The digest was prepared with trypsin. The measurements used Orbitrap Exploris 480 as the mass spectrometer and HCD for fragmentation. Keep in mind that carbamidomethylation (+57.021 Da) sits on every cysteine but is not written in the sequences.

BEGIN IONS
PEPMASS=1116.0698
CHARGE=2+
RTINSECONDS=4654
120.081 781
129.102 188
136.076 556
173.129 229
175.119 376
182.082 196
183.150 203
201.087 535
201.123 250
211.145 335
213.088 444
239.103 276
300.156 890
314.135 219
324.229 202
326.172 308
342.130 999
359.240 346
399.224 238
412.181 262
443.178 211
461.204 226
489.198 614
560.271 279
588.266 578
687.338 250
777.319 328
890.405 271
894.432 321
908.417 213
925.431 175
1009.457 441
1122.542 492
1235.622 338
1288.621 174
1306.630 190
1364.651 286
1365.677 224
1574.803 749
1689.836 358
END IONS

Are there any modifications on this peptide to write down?
No, none to report.

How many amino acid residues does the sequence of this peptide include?
A total of 21 residues.

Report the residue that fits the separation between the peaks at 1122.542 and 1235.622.
Taking the difference yields 113.080, in agreement with leucine or isoleucine (L/I), residue mass 113.084.

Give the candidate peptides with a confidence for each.
#1 SLGNGIDPLEIIDEYGADALR (confidence 0.90)

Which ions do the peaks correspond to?
175.119 = y1 | 359.240 = y3 | 894.432 = y8 | 1009.457 = y9 | 1122.542 = y10 | 1235.622 = y11 | 1574.803 = y14 | 1689.836 = y15 | 201.123 = b2 | 412.181 = b5-NH3 | 173.129 = a2 | 300.156 = internal DAL | 326.172 = internal IDP | 136.076 = immonium Y